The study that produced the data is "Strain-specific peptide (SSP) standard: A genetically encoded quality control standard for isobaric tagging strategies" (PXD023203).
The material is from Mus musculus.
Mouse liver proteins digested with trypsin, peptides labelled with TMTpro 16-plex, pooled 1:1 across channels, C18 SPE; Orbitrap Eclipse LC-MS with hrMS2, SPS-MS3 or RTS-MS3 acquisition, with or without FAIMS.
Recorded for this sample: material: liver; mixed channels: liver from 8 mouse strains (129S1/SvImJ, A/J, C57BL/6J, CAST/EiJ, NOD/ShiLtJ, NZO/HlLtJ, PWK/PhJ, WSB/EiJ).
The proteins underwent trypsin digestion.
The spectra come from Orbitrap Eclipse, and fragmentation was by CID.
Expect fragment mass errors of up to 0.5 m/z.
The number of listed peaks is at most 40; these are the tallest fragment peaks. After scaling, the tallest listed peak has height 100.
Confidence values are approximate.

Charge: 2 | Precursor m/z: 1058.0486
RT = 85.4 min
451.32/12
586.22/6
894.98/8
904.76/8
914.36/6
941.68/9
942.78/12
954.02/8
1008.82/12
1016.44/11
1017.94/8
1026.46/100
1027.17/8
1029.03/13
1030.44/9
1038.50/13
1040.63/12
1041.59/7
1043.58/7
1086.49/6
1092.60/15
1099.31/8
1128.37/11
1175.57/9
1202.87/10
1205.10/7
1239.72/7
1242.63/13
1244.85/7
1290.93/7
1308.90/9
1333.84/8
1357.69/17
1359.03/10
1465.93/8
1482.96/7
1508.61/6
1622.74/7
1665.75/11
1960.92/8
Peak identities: 451.32 -> y1 | 914.36 -> y6 | 941.68 -> b5 | 1357.69 -> b9-H2O
Call: [TMTpro]-LM[Oxidation]FNDFLSSSSDK[TMTpro]
Probability correct: 0.90
Molecular formula: C81[13C]14H149N17[15N]4O30S; Monoisotopic mass: 2114.0851 Da; Error: -1.2 ppm; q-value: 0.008; From protein: Hydroxymethylglutaryl-CoA synthase, mitochondrial (Hmgcs2, P54869); Measured neutral mass: 2114.083 Da; Order not fixed by the main ion series: L1-D5, F6-L7, S8-D12